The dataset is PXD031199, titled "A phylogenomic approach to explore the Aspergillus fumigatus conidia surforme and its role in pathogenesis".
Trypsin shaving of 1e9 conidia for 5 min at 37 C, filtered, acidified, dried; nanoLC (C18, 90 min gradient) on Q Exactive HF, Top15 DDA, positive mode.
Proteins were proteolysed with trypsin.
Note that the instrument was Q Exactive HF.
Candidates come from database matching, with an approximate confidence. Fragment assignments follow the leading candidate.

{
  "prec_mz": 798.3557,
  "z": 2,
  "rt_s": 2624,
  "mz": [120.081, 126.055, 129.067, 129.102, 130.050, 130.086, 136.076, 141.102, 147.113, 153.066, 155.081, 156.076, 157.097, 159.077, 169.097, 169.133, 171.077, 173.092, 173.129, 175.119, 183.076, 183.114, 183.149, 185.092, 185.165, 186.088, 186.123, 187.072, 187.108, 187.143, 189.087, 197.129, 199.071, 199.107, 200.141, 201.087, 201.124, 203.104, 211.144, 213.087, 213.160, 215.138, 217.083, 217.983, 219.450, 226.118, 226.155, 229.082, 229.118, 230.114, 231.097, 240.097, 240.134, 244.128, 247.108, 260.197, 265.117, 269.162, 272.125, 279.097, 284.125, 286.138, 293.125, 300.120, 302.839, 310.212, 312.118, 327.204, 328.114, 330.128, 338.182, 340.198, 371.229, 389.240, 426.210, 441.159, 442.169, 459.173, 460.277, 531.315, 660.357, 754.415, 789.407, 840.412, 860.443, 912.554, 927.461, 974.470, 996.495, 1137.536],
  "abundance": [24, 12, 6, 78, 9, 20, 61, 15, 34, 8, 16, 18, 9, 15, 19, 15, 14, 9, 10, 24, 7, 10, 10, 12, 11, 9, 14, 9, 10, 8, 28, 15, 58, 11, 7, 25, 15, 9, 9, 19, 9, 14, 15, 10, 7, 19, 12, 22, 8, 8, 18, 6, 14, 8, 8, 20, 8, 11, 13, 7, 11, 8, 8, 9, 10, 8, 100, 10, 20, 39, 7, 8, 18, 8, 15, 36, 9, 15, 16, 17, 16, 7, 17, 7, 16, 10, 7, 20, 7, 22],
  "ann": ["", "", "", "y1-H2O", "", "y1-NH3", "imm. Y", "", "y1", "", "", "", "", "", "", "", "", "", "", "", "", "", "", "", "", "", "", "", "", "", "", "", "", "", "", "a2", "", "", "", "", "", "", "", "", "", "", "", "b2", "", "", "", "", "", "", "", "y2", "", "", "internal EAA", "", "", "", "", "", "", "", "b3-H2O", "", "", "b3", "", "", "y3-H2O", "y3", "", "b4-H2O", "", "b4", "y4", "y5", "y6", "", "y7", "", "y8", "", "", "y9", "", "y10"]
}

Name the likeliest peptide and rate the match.
(+42.01)-ADTEYNAEEAAEIK
Assignment confidence: secure